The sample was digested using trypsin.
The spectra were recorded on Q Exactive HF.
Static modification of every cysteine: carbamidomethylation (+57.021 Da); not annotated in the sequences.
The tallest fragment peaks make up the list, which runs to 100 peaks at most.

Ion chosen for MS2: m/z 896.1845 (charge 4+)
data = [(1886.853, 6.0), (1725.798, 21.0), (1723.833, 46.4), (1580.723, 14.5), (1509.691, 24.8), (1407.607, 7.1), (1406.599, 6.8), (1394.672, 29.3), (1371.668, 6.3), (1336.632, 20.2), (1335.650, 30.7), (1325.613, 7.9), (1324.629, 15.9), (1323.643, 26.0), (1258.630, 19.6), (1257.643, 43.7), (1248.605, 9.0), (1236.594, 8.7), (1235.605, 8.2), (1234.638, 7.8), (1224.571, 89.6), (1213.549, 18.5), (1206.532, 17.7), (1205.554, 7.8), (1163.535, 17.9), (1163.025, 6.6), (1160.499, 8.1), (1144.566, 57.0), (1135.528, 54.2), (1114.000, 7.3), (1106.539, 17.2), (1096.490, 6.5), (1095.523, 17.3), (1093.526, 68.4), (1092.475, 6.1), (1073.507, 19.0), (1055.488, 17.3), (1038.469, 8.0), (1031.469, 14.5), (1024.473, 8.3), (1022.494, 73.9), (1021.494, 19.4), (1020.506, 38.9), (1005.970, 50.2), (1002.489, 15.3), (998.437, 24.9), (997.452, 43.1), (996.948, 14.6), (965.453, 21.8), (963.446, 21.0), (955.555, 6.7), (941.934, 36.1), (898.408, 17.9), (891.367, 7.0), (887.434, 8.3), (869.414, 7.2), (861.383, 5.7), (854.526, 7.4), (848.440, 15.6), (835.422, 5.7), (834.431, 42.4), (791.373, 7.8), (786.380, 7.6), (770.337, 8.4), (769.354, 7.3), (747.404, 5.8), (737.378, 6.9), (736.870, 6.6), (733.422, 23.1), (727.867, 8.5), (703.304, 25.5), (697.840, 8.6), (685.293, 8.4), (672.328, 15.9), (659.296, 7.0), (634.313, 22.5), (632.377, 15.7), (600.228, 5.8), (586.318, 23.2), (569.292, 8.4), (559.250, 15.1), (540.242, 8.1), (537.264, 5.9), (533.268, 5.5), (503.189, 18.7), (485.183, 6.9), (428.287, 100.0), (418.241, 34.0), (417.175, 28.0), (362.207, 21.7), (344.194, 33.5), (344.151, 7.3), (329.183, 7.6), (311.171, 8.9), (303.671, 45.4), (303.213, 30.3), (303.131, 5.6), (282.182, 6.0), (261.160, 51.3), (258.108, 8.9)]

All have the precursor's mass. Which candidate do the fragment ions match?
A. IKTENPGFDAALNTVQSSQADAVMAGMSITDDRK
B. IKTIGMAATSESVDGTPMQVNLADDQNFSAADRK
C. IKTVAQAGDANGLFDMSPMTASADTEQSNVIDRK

(A)

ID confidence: 99%
Identified fragments: y2 303.213; y3 418.241; y4 533.268; y5 634.313; y6 747.404; y7 834.431; y8 965.453; y9 1022.494; y10 1093.526; y11 1224.571; y12 1323.643; y13 1394.672; y13 2+ 697.840; y14 1509.691; y15 1580.723; y17 2+ 898.408; y18 2+ 941.934; y19 2+ 1005.970; y20 2+ 1055.488; y22 2+ 1163.025; b5 586.318; b9 1002.489; b10 1073.507; b10 2+ 537.264; b11 1144.566; b12 1257.643; b13 1371.668; b14 2+ 736.870; y19-H2O 2+ 996.948; y19-NH3 2+ 997.452; y33-H2O 2+ 1725.798; b5-NH3 569.292; b14-H2O 2+ 727.867; b24-NH3 2+ 1236.594; internal-DAA 258.108; internal-QSS 303.131; internal-LNT-H2O 311.171; internal-LNT 329.183; internal-PGFD 417.175; internal-PGFDAA 559.250; y22 2+ isotope 1163.535